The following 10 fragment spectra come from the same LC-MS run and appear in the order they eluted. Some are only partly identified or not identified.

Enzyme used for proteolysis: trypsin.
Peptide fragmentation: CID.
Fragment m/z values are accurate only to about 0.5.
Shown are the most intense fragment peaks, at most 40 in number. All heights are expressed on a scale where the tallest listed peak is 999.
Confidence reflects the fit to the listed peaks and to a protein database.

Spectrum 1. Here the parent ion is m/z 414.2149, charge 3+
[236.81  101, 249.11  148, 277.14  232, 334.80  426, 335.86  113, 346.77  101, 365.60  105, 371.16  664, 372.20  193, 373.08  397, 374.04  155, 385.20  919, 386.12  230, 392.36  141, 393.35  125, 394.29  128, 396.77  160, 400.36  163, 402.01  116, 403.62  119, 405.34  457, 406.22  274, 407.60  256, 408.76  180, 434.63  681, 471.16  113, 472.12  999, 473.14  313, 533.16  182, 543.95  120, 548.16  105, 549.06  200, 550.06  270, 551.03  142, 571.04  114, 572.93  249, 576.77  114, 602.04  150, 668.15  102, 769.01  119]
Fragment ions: no ion series assigned
Suggested sequence: unidentified

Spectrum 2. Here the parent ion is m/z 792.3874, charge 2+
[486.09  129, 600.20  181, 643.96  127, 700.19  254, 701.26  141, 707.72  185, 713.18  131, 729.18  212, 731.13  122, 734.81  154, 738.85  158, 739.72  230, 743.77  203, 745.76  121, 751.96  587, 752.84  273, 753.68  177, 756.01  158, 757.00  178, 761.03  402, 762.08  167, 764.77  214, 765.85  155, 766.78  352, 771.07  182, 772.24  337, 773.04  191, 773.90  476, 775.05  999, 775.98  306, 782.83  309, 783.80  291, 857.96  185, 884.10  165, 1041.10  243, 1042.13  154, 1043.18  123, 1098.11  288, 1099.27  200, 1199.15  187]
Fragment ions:
700.19 → y7
1041.10 → y10
1098.11 → y11
1199.15 → y12
600.20 → y12^2
486.09 → b5
884.10 → b9
701.26 → y7 isotope
1042.13 → y10 isotope
1099.27 → y11 isotope
Suggested sequence: AVDVTGPN(deam)EGPVQGSR, probability 0.20; AVDVTGPNEGPVQ(deam)GSR, probability 0.10

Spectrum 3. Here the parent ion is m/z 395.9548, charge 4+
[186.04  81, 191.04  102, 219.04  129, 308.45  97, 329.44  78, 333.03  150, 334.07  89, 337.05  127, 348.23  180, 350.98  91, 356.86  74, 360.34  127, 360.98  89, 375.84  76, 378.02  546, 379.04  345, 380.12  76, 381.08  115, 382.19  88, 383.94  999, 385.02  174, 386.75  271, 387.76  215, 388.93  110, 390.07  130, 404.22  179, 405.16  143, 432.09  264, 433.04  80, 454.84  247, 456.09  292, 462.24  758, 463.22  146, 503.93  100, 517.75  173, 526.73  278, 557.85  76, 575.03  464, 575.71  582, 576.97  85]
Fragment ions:
462.24 → y7^2
526.73 → y8^2
575.71 → y9^2
383.94 → y9^3
219.04 → b2
333.03 → b3
432.09 → b4
329.44 → b6^2
191.04 → a2
378.02 → b7-H2O^2 or y9-H2O^3
433.04 → b4 isotope
Suggested sequence: AFNVPEDIVHHFR, probability 0.99
PTMs: none
Theoretical neutral mass: 1579.7896 Da
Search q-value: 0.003
Peptide ends: one end was not made by the enzyme
Order not shown by the fragments: A1-F2, D7-R13

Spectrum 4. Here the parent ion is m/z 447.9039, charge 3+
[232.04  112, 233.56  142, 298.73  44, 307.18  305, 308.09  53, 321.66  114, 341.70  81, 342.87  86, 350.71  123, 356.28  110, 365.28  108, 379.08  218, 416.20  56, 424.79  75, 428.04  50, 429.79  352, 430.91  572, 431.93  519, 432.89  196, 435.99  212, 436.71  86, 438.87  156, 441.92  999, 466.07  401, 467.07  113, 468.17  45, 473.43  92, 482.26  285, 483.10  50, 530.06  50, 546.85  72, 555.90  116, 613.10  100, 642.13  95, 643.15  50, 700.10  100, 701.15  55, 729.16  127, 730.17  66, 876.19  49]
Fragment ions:
232.04 → y2
379.08 → y3
466.07 → y4
233.56 → y4^2
613.10 → y5
307.18 → y5^2
700.10 → y6
350.71 → y6^2
428.04 → b3
642.13 → b5
321.66 → b5^2
729.16 → b6
365.28 → b6^2
876.19 → b7
438.87 → b7^2
482.26 → b8^2
555.90 → b9^2
341.70 → y6-H2O^2
356.28 → b6-H2O^2
429.79 → b7-H2O^2
441.92 → precursor-H2O^3
467.07 → y4 isotope
643.15 → b5 isotope
701.15 → y6 isotope
730.17 → b6 isotope
Suggested sequence: KPW(ox)TLSFSFGR, probability 0.65; KP(ox)WTLSFSFGR, probability 0.05

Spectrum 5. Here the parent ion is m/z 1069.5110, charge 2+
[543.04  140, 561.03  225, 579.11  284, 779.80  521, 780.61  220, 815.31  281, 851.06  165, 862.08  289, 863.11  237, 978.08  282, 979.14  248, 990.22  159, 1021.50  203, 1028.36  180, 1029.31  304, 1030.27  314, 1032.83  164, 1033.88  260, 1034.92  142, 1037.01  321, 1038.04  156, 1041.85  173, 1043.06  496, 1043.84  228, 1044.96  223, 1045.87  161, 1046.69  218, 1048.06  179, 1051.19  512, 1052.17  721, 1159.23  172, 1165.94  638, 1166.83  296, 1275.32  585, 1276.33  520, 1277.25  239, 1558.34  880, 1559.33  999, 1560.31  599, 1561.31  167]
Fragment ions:
978.08 → y8
1275.32 → y11
1558.34 → y14
779.80 → y14^2
815.31 → y15^2
851.06 → y16^2
579.11 → b6
862.08 → b9
1159.23 → b12
561.03 → b6-H2O
1276.33 → y11 isotope
1559.33 → y14 isotope
Suggested sequence: SSFDAAPADPTVDLNM(ox)QLTK at M+1, probability 0.80

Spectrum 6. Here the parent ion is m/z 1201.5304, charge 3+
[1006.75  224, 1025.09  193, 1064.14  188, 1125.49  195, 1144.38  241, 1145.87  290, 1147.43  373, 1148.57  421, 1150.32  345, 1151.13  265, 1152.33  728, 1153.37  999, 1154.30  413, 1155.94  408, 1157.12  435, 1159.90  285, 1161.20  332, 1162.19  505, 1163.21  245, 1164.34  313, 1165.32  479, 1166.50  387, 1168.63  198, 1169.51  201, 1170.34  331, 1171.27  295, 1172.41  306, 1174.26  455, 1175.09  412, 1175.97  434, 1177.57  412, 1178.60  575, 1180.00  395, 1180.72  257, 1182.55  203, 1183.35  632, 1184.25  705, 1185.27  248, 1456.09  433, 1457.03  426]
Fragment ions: no ion series assigned
Suggested sequence: no reliable match

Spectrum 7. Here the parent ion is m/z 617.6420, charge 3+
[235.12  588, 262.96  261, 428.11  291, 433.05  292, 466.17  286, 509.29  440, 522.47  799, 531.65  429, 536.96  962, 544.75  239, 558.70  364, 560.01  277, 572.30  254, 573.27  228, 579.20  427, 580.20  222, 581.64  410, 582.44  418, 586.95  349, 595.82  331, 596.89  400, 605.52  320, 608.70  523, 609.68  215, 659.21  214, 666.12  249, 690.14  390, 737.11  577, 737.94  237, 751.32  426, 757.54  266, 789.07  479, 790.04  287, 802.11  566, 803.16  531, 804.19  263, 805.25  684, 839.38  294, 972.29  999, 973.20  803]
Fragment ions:
428.11 → y4
690.14 → y6
582.44 → y10^2
805.25 → y14^2
531.65 → b9^2
581.64 → b10^2
839.38 → b15^2
572.30 → b10-H2O^2
Suggested sequence: ELPNAYQFVVDM(ox)PGVR, probability 0.55

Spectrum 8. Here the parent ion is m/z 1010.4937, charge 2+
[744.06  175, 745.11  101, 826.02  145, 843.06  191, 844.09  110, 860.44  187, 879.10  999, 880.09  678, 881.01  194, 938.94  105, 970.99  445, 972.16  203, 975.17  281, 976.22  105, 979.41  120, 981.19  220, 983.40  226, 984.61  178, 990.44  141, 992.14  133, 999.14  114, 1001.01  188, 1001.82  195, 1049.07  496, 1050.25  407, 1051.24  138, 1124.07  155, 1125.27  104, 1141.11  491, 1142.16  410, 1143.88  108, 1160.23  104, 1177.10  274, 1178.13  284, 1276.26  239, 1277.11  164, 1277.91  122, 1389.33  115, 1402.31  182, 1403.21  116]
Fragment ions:
879.10 → y7
992.14 → y8
1049.07 → y9
1177.10 → y10
1276.26 → y11
1389.33 → y12
744.06 → b6
843.06 → b7
970.99 → b8
1141.11 → b10
975.17 → y8-NH3
1160.23 → y10-NH3
826.02 → b7-NH3
1001.01 → precursor-H2O^2
745.11 → b6 isotope
844.09 → b7 isotope
880.09 → y7 isotope
972.16 → b8 isotope
976.22 → y8-NH3 isotope
1050.25 → y9 isotope
1142.16 → b10 isotope
1277.11 → y11 isotope
Suggested sequence: NGEW(ox)QIVQGLPIDEYSR, probability 0.40

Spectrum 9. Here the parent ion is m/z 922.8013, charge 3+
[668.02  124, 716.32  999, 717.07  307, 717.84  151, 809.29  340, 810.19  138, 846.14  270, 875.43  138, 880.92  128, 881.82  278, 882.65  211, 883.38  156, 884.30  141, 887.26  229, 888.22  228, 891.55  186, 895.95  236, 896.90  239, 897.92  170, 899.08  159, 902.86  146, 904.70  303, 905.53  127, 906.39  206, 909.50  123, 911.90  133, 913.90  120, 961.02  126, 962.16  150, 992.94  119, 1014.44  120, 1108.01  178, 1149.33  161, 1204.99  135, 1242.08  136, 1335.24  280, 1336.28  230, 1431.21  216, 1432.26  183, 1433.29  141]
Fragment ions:
846.14 → y7
716.32 → y13^2
809.29 → y14^2
1149.33 → b10
1335.24 → b11
887.26 → b16^2
961.02 → b17^2
1204.99 → b21^2
668.02 → y12^2 or b11^2
1336.28 → b11 isotope
Suggested sequence: YEGKPYLAQVWPGAVNFP(ox)DFLNPK, probability 0.20; YEGKPYLAQVWPGAVNFPDFLNP(ox)K, probability 0.10

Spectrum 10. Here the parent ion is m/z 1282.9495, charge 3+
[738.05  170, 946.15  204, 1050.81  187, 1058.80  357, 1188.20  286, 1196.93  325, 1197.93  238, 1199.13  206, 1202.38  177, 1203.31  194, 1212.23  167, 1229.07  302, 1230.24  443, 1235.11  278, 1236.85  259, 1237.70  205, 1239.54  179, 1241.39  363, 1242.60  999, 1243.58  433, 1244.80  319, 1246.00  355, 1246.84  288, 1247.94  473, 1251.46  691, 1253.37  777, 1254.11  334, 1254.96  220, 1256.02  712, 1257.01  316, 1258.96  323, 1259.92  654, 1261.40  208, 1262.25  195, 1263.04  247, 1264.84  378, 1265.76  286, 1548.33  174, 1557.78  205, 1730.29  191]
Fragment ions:
1058.80 → y19^2
1196.93 → y21^2
1253.37 → y22^2
1188.20 → y21-H2O^2
Suggested sequence: QLPYLVGNIVEILEM(ox)NPEEEAEEDGANVDLDSQR at M+2, probability 0.50